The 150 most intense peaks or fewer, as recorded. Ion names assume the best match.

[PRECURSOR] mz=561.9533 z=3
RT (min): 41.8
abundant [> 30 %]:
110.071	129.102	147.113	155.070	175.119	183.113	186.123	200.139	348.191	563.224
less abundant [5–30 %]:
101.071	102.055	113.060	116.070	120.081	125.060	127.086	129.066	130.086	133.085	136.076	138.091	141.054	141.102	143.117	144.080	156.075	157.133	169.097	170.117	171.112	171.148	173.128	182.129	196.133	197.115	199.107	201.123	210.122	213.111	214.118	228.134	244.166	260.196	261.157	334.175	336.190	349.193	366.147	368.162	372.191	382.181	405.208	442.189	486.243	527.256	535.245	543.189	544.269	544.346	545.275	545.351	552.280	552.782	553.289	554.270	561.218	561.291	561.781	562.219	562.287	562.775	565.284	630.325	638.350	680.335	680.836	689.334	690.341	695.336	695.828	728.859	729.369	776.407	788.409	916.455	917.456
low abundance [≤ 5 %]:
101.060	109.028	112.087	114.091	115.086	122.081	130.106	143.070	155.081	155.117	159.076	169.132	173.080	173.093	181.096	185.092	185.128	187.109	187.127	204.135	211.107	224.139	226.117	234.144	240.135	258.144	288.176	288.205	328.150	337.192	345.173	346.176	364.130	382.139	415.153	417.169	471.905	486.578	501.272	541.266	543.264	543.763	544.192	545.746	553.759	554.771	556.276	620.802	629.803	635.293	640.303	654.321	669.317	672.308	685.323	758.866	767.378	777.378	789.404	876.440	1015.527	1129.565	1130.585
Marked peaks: 175.119 (y1 +R); 405.208 (y3 +TE); 552.280 (y4 +F); 689.334 (y5 +H); 345.173 (y5 2+); 788.409 (y6 +V); 916.455 (y7 +Q); 1015.527 (y8 +V); 1129.565 (y9 +N); 565.284 (y9 2+); 629.803 (y10 2+ +E); 680.335 (y11 2+ +T); 728.859 (y12 2+ +P); 486.243 (y12 3+); 228.134 (b2 +QV); 669.317 (b6); 535.245 (y4-NH3); 672.308 (y5-NH3); 620.802 (y10-H2O 2+); 210.122 (b2-H2O); 211.107 (b2-NH3); 101.071 (a1); 200.139 (a2); 556.276 (precursor-NH3 3+); 328.150 (internal-PTE); 442.189 (internal-PTEN); 102.055 (imm. E); 110.071 (imm. H); 112.087 (imm. R-NH3); 120.081 (imm. F); 486.578 (y12 3+ iso1); 680.836 (y11 2+ iso1); 690.341 (y5 iso1); 917.456 (y7 iso1)
Putative peptide: QVPTENVQVHFTER
Confidence in the match: very high, 99%
Chemical formula: C73H114N22O24 | Calculated monoisotopic mass: 1682.8376 Da | Precursor mass error: +0.3 ppm | From protein: Calcyclin-binding protein (CACYBP, Q9HB71) | Taxon: Homo sapiens | Precursor neutral mass: 1682.838 Da | Order not fixed by the main ion series: Q1-V2, T12-E13

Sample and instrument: The analysed material came from Homo sapiens. Recorded for this sample: strain: RKO; material: cells; extract: streptavidin-enriched probe-labelled cysteine peptides. Precursors were fragmented using HCD.